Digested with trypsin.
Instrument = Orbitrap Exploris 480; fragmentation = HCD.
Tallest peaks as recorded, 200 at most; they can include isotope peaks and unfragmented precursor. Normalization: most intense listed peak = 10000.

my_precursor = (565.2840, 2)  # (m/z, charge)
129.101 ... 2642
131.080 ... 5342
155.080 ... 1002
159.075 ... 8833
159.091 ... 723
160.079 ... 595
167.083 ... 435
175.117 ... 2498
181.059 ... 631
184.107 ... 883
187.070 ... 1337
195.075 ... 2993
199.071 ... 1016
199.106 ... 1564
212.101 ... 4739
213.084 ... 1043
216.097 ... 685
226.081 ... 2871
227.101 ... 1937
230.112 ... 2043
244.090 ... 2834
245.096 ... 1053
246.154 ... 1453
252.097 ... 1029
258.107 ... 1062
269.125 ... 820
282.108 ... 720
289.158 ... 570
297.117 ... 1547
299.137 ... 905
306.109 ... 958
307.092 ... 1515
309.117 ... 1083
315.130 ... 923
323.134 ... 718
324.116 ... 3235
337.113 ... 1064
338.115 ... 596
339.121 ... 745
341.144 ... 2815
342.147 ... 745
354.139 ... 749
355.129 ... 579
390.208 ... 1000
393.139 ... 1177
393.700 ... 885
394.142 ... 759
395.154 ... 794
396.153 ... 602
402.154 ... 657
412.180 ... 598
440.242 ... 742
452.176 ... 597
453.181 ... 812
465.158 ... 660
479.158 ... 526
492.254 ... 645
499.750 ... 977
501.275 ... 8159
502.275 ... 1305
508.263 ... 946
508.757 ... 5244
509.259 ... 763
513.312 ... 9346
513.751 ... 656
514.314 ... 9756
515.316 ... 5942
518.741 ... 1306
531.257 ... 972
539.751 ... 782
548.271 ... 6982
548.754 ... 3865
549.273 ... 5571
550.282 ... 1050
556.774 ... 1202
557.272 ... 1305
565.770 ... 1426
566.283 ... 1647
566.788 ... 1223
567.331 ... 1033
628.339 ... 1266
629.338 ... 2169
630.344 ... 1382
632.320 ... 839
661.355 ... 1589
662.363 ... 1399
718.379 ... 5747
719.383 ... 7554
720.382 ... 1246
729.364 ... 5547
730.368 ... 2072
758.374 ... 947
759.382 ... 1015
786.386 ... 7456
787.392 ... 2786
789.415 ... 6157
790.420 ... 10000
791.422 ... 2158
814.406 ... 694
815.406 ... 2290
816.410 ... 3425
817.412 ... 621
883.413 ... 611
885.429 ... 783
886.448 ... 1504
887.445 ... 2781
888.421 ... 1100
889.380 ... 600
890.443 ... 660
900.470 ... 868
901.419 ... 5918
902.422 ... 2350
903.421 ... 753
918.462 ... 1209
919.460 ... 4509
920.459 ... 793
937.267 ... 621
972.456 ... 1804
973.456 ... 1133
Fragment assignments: 175.12 is y(1), 184.11 is a(2), 195.08 is b(2)-NH3, 212.10 is b(2), 258.11 is internal EAG, 289.16 is y(2), 323.13 is b(3)-H2O, 324.12 is b(3)-NH3, 341.14 is b(3), 342.15 is b(3) 13C, 390.21 is y(3), 395.15 is b(4)-NH3, 412.18 is b(4), 452.18 is b(5)-NH3, 499.75 is y(10)-NH3^2, 508.26 is y(10)^2, 548.27 is y(5), 661.36 is y(6), 662.36 is y(6) 13C, 718.38 is y(7), 789.42 is y(8), 918.46 is y(9)
Putative IDs:
#1 NPEAGLGTTNR (99%)
Elemental formula: C45H76N16O18
Error: +1.0 ppm
Bond coverage: 9 of 10
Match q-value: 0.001
Observed mass: 1128.553 Da
Residues the ladder does not order: G7-T8